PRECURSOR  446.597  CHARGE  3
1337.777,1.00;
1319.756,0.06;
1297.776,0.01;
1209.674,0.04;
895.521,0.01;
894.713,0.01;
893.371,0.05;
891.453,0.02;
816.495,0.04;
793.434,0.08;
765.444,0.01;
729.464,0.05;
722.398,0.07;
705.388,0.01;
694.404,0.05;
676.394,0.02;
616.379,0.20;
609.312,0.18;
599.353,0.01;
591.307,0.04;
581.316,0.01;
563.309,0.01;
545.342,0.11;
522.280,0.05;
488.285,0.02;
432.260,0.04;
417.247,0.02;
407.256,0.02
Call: RLHDSLAIERK
Conf.: very strong, 99%
PTMs: none
Elemental formula: C57H100N20O17
Matched intensity: 87%
Bond coverage: 6 of 10
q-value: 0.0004
Observed mass: 1336.769 Da
Order not shown by the fragments: R1-H3, E9-K11
Assigned peaks: {"b3": 407.256, "y3": 432.260, "b4": 522.280, "y4": 545.342, "a5": 581.316, "b5-H2O": 591.307, "y5-NH3": 599.353, "b5": 609.312, "y5": 616.379, "a6": 694.404, "b6": 722.398, "y6": 729.464, "a7": 765.444, "b7": 793.434, "y7": 816.495, "precursor": 1337.777}

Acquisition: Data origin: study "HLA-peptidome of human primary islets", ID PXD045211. The sample was sourced from Homo sapiens. Sample conditions: material: pancreatic islets; clinical group: non-diabetic donor; treatment: none (untreated); extract: HLA class I-bound peptides (W6/32 immunoprecipitation). Was there a digestion step? No, the peptides were measured without protease treatment. For these measurements the instrument was timsTOF SCP.